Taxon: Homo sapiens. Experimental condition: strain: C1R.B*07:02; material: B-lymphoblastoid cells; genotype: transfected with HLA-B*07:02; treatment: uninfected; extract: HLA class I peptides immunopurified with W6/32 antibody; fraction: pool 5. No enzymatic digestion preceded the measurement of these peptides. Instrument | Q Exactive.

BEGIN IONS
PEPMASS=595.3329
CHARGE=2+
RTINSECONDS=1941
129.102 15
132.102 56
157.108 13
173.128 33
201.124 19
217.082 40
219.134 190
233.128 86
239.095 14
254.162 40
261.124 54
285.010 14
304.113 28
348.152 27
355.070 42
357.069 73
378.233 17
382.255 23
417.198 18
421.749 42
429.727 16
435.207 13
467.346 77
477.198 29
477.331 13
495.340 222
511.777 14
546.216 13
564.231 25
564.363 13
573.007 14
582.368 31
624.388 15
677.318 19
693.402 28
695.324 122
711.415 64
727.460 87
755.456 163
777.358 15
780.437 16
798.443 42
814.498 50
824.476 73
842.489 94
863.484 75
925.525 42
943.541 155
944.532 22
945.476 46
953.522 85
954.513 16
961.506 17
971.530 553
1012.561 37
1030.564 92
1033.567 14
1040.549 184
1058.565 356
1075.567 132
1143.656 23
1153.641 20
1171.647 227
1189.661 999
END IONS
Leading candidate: RPKIPYSESI, probability 0.99
Precursor error: +0.8 ppm | Bond coverage: 7 of 9 | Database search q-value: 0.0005 | Protein: E3 ubiquitin-protein ligase UBR2 (UBR2, Q8IWV8) | Location: 1292-1301 | Protein's organism: Homo sapiens | Measured neutral mass: 1188.651 Da
Assigned peaks: 132.10 -> y1; 201.12 -> y2-H2O; 217.08 -> internal SE; 219.13 -> y2; 233.13 -> internal PY-CO; 254.16 -> b2; 261.12 -> internal PY; 304.11 -> internal SES; 378.23 -> b6++; 382.26 -> b3; 417.20 -> y4-H2O; 421.75 -> b7++; 435.21 -> y4; 467.35 -> a4; 477.20 -> internal PYSE; 477.33 -> b4-H2O; 495.34 -> b4; 564.23 -> internal PYSES; 677.32 -> y6-H2O; 695.32 -> y6; 727.46 -> a6; 755.46 -> b6; 814.50 -> a7; 824.48 -> b7-H2O; 842.49 -> b7; 943.54 -> a8; 953.52 -> b8-H2O; 954.51 -> b8-NH3; 971.53 -> b8; 1030.56 -> a9; 1040.55 -> b9-H2O; 1058.57 -> b9; 1189.66 -> p